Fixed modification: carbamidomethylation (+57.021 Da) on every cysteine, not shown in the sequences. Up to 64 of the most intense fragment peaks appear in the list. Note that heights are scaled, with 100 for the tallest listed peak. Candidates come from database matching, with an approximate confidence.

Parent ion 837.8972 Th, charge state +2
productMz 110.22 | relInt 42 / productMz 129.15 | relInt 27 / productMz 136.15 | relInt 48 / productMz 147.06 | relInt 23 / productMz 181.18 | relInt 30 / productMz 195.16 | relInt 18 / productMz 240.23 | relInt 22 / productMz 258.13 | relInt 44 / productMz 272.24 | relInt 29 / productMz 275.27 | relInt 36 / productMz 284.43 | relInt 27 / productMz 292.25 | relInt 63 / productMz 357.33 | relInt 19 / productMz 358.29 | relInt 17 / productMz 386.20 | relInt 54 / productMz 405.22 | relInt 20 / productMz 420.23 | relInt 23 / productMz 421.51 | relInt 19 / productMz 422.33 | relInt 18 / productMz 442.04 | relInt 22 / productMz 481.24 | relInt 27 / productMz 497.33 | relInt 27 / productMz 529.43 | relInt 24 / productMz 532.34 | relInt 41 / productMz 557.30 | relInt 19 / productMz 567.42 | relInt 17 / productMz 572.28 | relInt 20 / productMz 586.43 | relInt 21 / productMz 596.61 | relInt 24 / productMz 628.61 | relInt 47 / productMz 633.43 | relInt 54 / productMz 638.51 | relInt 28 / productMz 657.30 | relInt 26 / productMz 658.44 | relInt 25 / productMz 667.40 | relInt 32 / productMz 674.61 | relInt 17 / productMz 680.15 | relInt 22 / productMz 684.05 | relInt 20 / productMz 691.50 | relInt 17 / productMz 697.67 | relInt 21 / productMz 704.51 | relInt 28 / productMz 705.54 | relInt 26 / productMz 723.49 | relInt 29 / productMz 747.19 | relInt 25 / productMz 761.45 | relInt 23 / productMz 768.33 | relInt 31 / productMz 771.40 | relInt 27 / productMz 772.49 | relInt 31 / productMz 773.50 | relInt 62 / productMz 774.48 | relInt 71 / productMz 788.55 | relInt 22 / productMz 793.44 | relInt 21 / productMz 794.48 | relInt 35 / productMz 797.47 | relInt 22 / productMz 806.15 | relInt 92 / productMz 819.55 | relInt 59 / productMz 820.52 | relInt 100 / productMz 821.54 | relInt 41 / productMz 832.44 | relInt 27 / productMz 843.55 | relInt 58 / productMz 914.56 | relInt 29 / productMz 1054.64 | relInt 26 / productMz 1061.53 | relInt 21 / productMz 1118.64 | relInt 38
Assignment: YQQHGM[Oxidation]APLTQEQK, probability 99%
Formula: C71H111N21O24S | Error: -2.0 ppm | Explained intensity: 30% | Bonds covered: 10 of 13 | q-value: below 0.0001 | Neutral mass: 1673.780 Da
Interpreted peaks: 292.25 b2 | 843.55 y7 | 633.43 y5 | 628.61 y11++ | 110.22 immonium H | 532.34 y4 | 1118.64 y10 | 275.27 y2 | 914.56 y8 | 832.44 b7 | 129.15 y1-H2O | 529.43 a4 | 147.06 y1 | 420.23 b3 | 761.45 b6 | 586.43 a5 | 1061.53 y9 | 557.30 b4

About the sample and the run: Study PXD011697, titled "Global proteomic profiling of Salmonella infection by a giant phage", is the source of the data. The sample derives from Salmonella phage SPN3US. Conditions of this sample: material: cells; medium: M9CA medium with glucose. Enzymatic digestion was performed using trypsin. Instrument: Orbitrap Fusion Lumos. Fragments were measured at unit resolution, so match them within 0.5 m/z.